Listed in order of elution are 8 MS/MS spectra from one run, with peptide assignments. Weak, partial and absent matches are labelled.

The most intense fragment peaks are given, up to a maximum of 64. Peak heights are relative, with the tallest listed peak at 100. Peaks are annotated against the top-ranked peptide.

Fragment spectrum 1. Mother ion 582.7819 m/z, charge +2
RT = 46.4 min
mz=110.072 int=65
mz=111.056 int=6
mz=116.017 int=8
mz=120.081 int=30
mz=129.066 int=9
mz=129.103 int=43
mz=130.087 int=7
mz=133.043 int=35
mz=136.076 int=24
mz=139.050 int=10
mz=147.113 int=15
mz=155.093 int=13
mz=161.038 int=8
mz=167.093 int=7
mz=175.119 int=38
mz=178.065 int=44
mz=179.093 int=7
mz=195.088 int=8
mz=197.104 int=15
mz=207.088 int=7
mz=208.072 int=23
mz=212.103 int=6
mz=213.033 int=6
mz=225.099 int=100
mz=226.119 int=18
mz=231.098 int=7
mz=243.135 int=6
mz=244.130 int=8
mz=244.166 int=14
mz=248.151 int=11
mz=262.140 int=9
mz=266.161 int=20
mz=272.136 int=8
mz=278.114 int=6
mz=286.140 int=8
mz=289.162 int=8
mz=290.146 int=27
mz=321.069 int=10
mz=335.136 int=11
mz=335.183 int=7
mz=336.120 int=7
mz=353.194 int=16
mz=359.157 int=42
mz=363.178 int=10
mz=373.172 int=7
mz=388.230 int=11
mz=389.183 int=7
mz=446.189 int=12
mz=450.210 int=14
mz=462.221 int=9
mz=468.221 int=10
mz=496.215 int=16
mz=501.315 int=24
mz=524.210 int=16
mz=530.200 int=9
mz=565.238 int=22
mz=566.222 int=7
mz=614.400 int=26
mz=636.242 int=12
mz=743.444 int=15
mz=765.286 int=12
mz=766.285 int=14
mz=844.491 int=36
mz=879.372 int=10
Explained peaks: 175.119 = y1, 289.162 = y2, 388.230 = y3, 501.315 = y4, 614.400 = y5, 743.444 = y6, 844.491 = y7, 321.069 = b2, 272.136 = y2-NH3, 133.043 = a1
What it could be: {"C(+57.02)C(+57.02)TELLVNR": "75%"}

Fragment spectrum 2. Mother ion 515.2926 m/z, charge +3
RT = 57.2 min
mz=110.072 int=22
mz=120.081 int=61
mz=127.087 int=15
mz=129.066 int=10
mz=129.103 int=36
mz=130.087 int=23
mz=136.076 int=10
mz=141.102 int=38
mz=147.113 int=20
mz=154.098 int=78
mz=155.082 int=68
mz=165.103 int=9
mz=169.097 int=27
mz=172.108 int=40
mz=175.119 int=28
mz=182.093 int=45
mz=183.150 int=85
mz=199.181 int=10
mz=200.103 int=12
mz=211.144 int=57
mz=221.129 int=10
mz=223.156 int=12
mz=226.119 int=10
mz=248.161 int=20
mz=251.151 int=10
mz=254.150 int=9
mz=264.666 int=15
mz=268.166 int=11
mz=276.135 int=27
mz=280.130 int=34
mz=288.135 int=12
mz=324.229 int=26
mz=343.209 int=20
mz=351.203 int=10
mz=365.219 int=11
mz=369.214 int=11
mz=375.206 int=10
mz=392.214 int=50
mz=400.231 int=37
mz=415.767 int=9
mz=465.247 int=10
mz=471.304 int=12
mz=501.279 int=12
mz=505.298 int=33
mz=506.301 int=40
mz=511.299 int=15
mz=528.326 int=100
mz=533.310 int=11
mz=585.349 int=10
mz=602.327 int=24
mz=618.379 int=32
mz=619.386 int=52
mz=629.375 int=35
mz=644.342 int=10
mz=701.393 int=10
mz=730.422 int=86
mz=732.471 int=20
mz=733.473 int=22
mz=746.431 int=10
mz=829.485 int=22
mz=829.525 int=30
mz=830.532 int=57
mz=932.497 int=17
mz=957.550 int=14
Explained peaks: 147.113 = y1, 528.326 = y4, 264.666 = y4 2+, 629.375 = y5, 730.422 = y6, 829.485 = y7, 957.550 = y8, 169.097 = b2, 129.103 = y1-H2O, 130.087 = y1-NH3, 511.299 = y4-NH3, 141.102 = a2, 268.166 = internal-PLG, 369.214 = internal-PLGT, 375.206 = internal-FQV, 644.342 = internal-PLGTFQ, 120.081 = Imm-F
What it could be: {"APLGTFQVTTPQRK": "99%"}
Theoretical neutral mass: 1542.8518 Da; Share of listed intensity explained: 31%; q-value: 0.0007; Cleavage: one end was not made by the enzyme; Stretches of unproven order: A1-P2, L3-F6, P11-R13

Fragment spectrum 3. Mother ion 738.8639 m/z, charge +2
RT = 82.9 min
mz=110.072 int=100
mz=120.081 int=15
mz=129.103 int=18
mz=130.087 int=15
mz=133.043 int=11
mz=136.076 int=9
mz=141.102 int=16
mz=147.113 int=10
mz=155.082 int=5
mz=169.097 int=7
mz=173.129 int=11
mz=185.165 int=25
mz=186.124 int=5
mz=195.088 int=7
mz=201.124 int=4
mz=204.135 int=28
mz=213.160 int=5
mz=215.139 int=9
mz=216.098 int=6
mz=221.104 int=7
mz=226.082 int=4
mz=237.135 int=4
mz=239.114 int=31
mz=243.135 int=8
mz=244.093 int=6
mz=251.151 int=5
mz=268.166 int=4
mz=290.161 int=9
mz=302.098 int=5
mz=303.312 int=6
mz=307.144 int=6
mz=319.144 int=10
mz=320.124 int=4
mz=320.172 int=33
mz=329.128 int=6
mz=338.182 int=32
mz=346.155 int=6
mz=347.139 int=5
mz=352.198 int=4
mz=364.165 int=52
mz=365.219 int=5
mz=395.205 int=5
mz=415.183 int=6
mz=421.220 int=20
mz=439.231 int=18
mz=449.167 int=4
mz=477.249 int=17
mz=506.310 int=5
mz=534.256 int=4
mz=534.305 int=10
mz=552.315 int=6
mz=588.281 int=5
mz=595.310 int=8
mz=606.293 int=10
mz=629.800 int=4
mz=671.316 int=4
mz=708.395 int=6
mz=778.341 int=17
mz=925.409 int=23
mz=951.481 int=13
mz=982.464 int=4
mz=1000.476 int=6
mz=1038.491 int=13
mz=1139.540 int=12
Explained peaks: no assignments
What it could be: not identified

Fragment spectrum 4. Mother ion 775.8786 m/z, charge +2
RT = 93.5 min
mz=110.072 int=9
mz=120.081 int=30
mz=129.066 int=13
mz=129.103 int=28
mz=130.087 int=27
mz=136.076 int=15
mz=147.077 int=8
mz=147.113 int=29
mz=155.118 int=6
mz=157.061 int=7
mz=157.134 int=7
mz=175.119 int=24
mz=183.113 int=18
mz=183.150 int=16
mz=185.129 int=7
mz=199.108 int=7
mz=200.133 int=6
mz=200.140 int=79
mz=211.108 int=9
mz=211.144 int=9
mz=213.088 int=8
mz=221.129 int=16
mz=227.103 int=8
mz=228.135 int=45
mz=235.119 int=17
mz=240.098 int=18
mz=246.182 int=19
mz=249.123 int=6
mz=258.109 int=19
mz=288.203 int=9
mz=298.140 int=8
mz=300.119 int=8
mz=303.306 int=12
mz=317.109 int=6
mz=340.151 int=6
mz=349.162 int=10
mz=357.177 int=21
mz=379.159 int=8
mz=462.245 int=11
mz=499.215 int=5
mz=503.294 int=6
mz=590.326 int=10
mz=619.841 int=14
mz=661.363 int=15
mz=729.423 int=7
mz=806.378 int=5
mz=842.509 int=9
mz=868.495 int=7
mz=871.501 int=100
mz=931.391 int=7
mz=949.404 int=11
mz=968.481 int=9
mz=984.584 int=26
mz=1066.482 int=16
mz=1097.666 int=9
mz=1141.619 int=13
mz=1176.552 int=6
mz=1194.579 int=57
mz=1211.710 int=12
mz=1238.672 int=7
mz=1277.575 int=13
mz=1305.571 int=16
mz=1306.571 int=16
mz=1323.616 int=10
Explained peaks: 147.113 = y1, 246.182 = y2, 968.481 = y9, 1194.579 = y11, 1323.616 = y12, 228.135 = b2, 357.177 = b3, 1305.571 = b12, 129.103 = y1-H2O, 130.087 = y1-NH3, 211.108 = b2-NH3, 340.151 = b3-NH3, 200.140 = a2, 1277.575 = a12, 1306.571 = b12 iso1
What it could be: {"NLEPEWAAAATEVK with a sodium ion in place of a proton (+21.982 Da) (unlocalised)": "40%"}

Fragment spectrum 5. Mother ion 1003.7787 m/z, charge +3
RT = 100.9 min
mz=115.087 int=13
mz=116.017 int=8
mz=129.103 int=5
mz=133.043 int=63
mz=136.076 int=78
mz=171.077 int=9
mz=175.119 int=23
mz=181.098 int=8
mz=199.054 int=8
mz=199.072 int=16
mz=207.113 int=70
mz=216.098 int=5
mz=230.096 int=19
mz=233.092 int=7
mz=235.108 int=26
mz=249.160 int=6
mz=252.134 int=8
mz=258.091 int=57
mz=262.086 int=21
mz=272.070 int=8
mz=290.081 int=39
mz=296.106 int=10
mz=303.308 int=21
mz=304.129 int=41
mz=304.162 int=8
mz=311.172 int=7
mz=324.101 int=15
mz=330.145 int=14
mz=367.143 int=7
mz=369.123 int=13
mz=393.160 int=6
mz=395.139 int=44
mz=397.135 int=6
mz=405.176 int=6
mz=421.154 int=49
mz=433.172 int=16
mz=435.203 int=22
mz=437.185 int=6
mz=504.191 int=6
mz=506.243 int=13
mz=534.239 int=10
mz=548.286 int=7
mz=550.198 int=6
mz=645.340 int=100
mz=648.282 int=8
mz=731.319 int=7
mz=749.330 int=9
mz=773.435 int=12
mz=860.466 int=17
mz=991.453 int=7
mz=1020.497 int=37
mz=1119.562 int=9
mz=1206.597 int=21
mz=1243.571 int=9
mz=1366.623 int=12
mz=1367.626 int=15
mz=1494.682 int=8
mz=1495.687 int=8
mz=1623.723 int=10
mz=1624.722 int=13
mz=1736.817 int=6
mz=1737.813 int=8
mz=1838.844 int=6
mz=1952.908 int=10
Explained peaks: 175.119 = y1, 304.162 = y2, 435.203 = y3, 548.286 = y4, 645.340 = y5, 773.435 = y6, 860.466 = y7, 1020.497 = y8, 1119.562 = y9, 1206.597 = y10, 1366.623 = y11, 1494.682 = y12, 1623.723 = y13, 1736.817 = y14, 235.108 = b2, 395.139 = b3, 207.113 = a2, 367.143 = a3, 216.098 = internal-NT, 230.096 = internal-PC(+57.02)-CO, 258.091 = internal-PC(+57.02), 262.086 = internal-C(+57.02)E-CO, 272.070 = internal-C(+57.02)E-H2O, 290.081 = internal-C(+57.02)E, 296.106 = internal-YC(+57.02)-CO, 324.101 = internal-YC(+57.02), 421.154 = internal-PC(+57.02)Y, 437.185 = internal-C(+57.02)YI, 534.239 = internal-PC(+57.02)YI, 550.198 = internal-YC(+57.02)EP, 648.282 = internal-PC(+57.02)YIN, 749.330 = internal-PC(+57.02)YINT, 133.043 = Imm-C(cam), 136.076 = Imm-Y, 1367.626 = y11 iso1, 1495.687 = y12 iso1, 1624.722 = y13 iso1, 1737.813 = y14 iso1
What it could be: {"AYC(+57.02)EPC(+57.02)YINTLEQC(+57.02)SVC(+57.02)SKPIMER via the M+1 peak": "75%", "AYC(+57.02)EPC(+57.02)YINTLEQ(+0.98)C(+57.02)SVC(+57.02)SKPIMER": "5%", "AYC(+57.02)EPC(+57.02)YIN(+0.98)TLEQC(+57.02)SVC(+57.02)SKPIMER": "5%"}

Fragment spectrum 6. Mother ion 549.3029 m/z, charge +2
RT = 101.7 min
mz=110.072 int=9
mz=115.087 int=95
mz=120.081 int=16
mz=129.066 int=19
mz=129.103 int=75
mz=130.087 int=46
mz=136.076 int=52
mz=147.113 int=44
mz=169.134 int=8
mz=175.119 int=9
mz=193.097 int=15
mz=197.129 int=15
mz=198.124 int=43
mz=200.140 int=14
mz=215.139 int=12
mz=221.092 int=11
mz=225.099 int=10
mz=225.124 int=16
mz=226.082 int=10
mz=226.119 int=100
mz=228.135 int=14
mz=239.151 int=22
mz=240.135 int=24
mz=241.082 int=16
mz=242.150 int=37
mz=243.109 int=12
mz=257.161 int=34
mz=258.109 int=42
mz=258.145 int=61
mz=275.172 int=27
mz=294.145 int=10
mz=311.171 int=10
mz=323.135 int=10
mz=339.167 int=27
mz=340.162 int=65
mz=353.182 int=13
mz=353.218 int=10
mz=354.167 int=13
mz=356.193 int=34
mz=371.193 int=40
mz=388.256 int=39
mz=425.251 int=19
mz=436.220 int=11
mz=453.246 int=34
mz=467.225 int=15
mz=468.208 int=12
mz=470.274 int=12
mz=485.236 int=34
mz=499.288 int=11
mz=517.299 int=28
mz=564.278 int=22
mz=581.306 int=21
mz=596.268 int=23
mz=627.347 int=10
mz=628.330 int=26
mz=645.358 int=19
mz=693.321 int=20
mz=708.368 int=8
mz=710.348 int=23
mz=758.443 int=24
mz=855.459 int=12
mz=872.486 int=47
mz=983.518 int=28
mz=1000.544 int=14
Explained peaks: 147.113 = y1, 275.172 = y2, 388.256 = y3, 517.299 = y4, 645.358 = y5, 758.443 = y6, 872.486 = y7, 1000.544 = y8, 226.119 = b2, 340.162 = b3, 453.246 = b4, 581.306 = b5, 710.348 = b6, 129.103 = y1-H2O, 130.087 = y1-NH3, 257.161 = y2-H2O, 258.145 = y2-NH3, 499.288 = y4-H2O, 627.347 = y5-H2O, 628.330 = y5-NH3, 855.459 = y7-NH3, 983.518 = y8-NH3, 323.135 = b3-NH3, 436.220 = b4-NH3, 564.278 = b5-NH3, 693.321 = b6-NH3, 198.124 = a2, 425.251 = a4, 200.140 = internal-NL-CO, 228.135 = internal-NL, 242.150 = internal-LQ, 243.109 = internal-QN, 258.109 = internal-QE, 353.182 = internal-LQE-H2O, 356.193 = internal-QNL, 371.193 = internal-LQE, 485.236 = internal-NLQE
What it could be: {"PQNLQELQK": "99%"}
Theoretical neutral mass: 1096.5877 Da; Share of listed intensity explained: 70%; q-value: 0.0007; Cleavage: one end was not made by the enzyme; Stretches of unproven order: none

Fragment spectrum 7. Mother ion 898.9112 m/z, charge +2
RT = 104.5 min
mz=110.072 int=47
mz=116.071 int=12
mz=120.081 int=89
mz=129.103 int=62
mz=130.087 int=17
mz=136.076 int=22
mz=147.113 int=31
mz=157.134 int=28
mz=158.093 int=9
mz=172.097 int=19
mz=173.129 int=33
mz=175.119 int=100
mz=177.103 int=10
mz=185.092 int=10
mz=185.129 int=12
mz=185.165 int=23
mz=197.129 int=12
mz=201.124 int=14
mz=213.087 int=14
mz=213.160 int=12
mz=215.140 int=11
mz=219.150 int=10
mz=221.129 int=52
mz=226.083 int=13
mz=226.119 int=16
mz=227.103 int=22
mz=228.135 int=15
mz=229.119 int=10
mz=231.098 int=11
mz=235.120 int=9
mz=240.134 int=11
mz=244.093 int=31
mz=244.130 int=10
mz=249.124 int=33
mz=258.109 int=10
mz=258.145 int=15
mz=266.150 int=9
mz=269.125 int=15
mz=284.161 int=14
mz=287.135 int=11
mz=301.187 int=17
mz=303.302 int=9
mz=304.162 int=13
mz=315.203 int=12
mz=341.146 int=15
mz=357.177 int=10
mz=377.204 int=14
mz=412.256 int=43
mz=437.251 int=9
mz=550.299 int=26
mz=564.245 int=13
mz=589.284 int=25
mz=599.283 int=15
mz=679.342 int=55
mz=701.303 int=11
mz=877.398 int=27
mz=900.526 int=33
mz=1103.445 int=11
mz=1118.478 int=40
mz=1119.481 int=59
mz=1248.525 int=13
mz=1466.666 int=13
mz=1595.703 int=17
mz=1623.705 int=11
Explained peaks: 175.119 = y1, 304.162 = y2, 550.299 = y4, 679.342 = y5, 249.124 = b2, 1118.478 = b9, 158.093 = y1-NH3, 287.135 = y2-NH3, 221.129 = a2, 120.081 = Imm-F, 136.076 = Imm-Y
What it could be: {"TFVQENVYDEFVER plus a sodium ion in place of a proton (+21.982 Da), site not determined": "35%"}

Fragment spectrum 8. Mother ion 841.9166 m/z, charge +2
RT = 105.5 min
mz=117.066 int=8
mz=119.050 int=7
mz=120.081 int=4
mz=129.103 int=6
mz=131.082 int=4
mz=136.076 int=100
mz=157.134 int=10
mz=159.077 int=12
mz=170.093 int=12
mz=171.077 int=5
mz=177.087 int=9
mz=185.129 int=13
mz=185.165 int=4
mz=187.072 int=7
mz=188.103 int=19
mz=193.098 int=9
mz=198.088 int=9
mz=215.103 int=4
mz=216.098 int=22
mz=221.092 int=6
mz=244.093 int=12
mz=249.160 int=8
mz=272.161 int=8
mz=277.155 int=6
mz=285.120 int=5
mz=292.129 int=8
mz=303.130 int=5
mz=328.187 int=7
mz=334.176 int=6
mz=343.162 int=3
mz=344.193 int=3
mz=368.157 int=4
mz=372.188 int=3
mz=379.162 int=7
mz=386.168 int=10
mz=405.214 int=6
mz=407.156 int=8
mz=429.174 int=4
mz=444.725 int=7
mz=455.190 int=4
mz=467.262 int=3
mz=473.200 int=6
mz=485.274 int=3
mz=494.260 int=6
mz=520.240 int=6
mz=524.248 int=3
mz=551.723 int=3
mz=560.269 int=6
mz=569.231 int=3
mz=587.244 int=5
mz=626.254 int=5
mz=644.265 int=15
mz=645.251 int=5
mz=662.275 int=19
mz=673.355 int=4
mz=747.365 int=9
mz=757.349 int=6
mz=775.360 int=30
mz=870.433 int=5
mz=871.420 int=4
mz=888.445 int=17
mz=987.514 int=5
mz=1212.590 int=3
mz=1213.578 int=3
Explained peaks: 177.087 = y2, 216.098 = b2, 303.130 = b3, 662.275 = b8, 775.360 = b9, 888.445 = b10, 987.514 = b11, 159.077 = y2-H2O, 272.161 = y3-H2O, 198.088 = b2-H2O, 285.120 = b3-H2O, 386.168 = b4-H2O, 473.200 = b5-H2O, 587.244 = b7-H2O, 644.265 = b8-H2O, 757.349 = b9-H2O, 870.433 = b10-H2O, 1212.590 = b14-H2O, 117.066 = a1, 188.103 = a2, 747.365 = a9, 157.134 = internal-LA-CO, 185.129 = internal-LA, 187.072 = internal-DA, 193.098 = internal-GY-CO, 215.103 = internal-VD, 221.092 = internal-GY, 244.093 = internal-DAG, 249.160 = internal-YL-CO, 277.155 = internal-YL, 292.129 = internal-AGY, 328.187 = internal-LVD, 334.176 = internal-GYL, 343.162 = internal-VDAG, 405.214 = internal-AGYL, 407.156 = internal-DAGY, 136.076 = Imm-Y
What it could be: {"(+57.02)-SASTSGGGILVDAGYLAS": "30%"}

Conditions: The sample was obtained from Mus musculus. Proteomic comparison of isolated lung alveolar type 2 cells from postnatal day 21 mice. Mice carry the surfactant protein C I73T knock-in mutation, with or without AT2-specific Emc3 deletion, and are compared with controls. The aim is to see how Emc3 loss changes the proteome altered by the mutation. Proteins were proteolysed with trypsin. Spectra from Q Exactive HF, fragmentation method HCD.